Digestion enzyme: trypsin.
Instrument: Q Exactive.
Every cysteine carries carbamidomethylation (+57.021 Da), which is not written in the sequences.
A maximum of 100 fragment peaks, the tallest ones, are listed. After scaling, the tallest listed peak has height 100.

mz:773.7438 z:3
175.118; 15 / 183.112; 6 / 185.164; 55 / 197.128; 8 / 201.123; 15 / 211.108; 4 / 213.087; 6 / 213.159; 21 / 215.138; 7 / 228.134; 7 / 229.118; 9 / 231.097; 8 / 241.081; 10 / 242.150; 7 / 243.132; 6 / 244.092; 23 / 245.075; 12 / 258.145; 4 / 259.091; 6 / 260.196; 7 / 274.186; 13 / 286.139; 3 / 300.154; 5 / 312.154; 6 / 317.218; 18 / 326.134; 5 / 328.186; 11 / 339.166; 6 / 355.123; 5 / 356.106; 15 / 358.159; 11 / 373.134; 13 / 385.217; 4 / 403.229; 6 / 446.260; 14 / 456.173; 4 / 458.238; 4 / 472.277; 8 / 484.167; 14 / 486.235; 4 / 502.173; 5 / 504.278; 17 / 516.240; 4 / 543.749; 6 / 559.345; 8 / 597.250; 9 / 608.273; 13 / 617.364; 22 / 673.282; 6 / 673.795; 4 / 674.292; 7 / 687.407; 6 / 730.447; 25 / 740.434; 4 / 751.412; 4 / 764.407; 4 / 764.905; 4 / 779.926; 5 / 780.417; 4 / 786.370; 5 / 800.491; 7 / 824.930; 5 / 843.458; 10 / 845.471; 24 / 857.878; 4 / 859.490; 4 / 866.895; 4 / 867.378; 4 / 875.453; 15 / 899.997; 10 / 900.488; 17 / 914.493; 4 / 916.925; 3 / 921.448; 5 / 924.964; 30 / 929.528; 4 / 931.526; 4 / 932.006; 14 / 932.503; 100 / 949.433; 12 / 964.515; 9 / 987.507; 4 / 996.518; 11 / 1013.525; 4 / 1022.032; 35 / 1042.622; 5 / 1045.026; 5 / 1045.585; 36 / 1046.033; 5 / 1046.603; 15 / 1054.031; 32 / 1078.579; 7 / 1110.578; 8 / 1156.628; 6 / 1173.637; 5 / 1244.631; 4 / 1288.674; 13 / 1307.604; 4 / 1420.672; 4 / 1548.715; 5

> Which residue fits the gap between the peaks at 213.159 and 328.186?
A difference of 115.027 is observed; it matches aspartate (D), residue mass 115.027.

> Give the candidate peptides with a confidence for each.
VLDELTM(+15.99)TRSDLELQIEGLK (prob. 99%)

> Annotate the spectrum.
185.164 a2
213.159 b2
260.196 y2
300.154 int IEG
317.218 y3
328.186 b3
358.159 int LDE
446.260 y4
559.345 y5
687.407 y6
751.412 y13++
800.491 y7
824.930 y14++
843.458 y15-CH4SO++
875.453 y15++
929.528 y8
964.515 y17-CH4SO++
987.507 y17-H2O++
996.518 y17++
1022.032 y18-CH4SO++
1042.622 y9
1045.026 y18-H2O++
1054.031 y18++
1078.579 y19-CH4SO++
1110.578 y19++

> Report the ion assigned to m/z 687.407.
Peak m/z 687.407 -> y6: the last 6 residues (QIEGLK), charge 1+.

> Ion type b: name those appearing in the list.
b2 and b3.

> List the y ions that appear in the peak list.
y2, y3, y4, y5, y6, y7, y8, y9, y13, y14, y15, y17, y18 and y19.

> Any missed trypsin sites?
Missed after R9; count 1.